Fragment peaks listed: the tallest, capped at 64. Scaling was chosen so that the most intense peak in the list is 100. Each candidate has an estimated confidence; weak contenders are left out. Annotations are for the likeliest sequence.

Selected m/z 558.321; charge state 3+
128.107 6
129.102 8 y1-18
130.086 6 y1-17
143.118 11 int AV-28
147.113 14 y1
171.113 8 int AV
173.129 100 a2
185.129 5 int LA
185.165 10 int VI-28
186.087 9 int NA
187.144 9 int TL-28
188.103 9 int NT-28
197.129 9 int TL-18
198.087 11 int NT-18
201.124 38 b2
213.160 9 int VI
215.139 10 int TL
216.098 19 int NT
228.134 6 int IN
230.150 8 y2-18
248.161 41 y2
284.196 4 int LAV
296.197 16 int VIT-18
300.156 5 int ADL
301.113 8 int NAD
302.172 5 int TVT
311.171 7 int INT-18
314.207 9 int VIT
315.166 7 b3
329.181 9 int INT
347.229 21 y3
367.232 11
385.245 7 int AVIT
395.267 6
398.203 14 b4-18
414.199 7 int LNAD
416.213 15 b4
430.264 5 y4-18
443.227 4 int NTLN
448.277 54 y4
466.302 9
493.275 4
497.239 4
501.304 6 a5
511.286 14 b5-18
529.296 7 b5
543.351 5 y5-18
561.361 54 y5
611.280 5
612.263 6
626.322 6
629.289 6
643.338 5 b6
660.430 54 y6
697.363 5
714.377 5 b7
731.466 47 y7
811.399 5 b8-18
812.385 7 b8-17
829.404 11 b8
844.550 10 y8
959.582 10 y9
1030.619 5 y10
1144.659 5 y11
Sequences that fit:
#1 SINTLNADLAVITVTK | 99%
Modifications: none; Elemental formula: C73H129N19O25; Theoretical neutral mass: 1671.9407 Da; Explained intensity: 92%; Cleavages seen: 14 of 15; Precursor neutral mass: 1671.941 Da

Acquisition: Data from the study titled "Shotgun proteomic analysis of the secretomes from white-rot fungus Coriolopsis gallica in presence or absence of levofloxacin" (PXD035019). Material from Coriolopsis gallica was analysed. Recorded for this sample: strain: CLBE55 (BRFM 3473); material: culture supernatant (secretome); medium: M7 medium with 300 µM CuSO4. The digesting enzyme was trypsin. Instrument: Q Exactive HF.